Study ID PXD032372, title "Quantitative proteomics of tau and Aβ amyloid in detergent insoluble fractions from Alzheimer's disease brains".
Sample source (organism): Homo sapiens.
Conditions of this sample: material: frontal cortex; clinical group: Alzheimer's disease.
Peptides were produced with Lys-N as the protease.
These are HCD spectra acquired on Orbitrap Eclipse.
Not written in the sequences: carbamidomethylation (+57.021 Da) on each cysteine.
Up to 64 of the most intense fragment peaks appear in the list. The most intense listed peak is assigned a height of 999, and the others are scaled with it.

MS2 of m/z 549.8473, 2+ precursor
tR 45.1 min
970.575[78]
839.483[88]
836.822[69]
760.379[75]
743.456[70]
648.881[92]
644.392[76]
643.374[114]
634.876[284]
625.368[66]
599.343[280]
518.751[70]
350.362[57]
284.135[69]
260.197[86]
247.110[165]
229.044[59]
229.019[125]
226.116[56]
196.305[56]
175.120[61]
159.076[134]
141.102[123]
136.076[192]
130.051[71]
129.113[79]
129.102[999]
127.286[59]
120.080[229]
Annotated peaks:
mz,ion
260.197,y2 +KI
644.392,y6
743.456,y7 +V
970.575,y9 +NI
643.374,b6
839.483,b8 +PV
226.116,b2-NH3
625.368,b6-H2O
Best hit: KNIVSTPVKI (99%)
PTMs: none; Theoretical neutral mass: 1097.6808 Da; Precursor mass error: -0.7 ppm; Intensity explained: 16%; Taxon: Homo sapiens